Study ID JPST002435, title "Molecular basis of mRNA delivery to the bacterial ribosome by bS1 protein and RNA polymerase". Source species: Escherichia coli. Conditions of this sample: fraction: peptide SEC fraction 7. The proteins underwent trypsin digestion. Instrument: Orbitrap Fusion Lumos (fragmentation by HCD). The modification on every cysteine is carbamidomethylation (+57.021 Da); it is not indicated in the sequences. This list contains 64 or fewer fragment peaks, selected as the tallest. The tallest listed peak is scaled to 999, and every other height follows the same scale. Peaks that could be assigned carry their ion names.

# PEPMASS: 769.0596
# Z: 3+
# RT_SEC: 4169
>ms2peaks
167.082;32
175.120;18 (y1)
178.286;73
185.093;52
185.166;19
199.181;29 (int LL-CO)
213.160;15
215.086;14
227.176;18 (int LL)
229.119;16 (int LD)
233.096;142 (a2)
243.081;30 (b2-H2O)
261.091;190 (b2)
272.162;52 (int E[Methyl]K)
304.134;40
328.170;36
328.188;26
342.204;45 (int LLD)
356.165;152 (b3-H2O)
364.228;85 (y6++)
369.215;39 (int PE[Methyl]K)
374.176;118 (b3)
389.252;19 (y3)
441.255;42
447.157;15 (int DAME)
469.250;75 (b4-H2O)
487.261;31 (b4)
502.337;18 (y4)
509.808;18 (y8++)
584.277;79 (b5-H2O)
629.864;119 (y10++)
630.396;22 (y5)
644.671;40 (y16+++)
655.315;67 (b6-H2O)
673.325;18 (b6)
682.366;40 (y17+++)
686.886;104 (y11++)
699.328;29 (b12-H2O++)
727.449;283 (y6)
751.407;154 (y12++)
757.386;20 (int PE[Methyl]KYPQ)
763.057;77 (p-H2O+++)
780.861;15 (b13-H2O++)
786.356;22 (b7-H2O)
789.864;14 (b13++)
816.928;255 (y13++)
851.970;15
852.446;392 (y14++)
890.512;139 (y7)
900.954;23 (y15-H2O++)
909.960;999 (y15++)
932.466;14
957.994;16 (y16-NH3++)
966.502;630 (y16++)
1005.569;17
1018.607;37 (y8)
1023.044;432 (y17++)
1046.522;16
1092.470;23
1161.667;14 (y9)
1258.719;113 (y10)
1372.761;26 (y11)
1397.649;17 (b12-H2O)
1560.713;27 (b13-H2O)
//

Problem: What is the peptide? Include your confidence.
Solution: EMLLDAMENPE[Methyl]KYPQLTIR
Confidence: strong